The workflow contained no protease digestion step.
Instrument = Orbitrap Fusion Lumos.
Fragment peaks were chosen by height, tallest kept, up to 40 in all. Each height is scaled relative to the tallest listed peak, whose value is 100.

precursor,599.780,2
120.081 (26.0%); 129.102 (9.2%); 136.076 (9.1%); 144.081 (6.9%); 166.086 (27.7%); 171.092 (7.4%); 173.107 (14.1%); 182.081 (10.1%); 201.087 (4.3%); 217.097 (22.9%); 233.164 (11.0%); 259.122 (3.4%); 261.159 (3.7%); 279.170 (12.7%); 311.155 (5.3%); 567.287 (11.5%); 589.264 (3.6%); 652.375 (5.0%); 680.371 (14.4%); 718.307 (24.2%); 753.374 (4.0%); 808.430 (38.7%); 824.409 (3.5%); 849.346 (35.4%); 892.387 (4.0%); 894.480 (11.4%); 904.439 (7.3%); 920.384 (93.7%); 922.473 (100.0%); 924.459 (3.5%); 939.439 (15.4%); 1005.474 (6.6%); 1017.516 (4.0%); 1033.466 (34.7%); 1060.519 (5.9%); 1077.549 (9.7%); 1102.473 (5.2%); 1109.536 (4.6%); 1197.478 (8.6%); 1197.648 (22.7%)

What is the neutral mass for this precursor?
The calculation (m/z − 1.00728) × 2 returns 1197.545 Da.

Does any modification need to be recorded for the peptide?
Nope.

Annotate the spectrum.
  120.081 immonium F
  166.086 y1
  261.159 y2-H2O
  279.170 y2
  589.264 b5
  718.307 b6
  849.346 b7
  892.387 a8
  920.384 b8
  1005.474 a9
  1033.466 b9

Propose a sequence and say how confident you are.
* KEMEAEMALF (0.99)

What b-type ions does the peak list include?
b5, b6, b7, b8 and b9.

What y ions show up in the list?
y1 and y2.